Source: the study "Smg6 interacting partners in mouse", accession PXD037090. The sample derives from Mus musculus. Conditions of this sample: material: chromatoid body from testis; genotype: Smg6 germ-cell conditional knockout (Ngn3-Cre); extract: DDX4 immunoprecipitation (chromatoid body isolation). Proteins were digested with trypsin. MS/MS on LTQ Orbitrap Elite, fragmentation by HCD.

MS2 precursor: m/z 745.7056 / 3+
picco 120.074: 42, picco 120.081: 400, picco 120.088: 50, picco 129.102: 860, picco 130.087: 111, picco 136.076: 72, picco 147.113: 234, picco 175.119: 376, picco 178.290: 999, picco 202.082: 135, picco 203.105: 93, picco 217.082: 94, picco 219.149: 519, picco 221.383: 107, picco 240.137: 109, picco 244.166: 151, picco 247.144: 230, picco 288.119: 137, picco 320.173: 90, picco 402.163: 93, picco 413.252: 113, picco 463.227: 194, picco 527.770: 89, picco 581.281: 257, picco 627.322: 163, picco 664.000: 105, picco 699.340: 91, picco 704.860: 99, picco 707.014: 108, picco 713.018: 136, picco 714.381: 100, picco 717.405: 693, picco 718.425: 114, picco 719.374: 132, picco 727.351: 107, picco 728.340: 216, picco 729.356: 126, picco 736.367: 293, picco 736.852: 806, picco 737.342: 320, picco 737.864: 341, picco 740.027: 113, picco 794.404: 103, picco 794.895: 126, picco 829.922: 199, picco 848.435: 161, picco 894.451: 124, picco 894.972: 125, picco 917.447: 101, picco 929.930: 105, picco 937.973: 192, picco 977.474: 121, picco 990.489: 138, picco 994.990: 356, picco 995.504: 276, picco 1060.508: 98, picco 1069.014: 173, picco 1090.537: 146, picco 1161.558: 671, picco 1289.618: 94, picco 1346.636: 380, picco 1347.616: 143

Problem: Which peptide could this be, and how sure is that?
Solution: VFNSEALKGQPSEEQKNSSR, 99%

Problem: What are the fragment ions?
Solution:
120.08,imm. F
175.12,y1+
219.15,a2+
247.14,b2+
288.12,SEA internal
402.16,NSEA internal
463.23,y4+
581.28,y10++
719.37,y6+
729.36,y13-NH3++
737.86,y13++
740.03,parent-NH3+++
794.40,y14++
829.92,y15++
848.44,y7+
894.45,y16++
937.97,y17++
977.47,y8+
994.99,y18++
1161.56,y10+
1289.62,y11+
1346.64,y12+

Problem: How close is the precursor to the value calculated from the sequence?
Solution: Compared with the calculated m/z (745.7049), the error amounts to +1.0 ppm.